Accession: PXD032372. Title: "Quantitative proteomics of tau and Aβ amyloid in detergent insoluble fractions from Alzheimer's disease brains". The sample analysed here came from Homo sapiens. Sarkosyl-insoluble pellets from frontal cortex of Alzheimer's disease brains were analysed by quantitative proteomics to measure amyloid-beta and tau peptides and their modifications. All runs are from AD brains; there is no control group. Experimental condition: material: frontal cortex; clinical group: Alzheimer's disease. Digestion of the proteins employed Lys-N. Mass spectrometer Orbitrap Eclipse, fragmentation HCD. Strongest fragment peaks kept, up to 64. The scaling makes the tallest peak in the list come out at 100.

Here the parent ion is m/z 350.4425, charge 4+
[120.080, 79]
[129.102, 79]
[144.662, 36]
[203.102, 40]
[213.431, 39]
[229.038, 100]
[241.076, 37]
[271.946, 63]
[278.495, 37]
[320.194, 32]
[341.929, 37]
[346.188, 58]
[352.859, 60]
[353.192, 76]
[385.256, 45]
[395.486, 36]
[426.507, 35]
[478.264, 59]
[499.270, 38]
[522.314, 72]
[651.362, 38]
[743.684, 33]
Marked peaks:
522.314,y4
651.362,y5
129.102,b2^2
385.256,b3
346.188,parent-NH3^4
120.080,imm(F)
Interpretation: KKQTDFEHRIP [0.90]
PTMs: none | Monoisotopic mass: 1397.7415 Da | Mass error: -0.5 ppm | Cleavages seen: 4 of 10 | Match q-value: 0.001 | Measured neutral mass: 1397.741 Da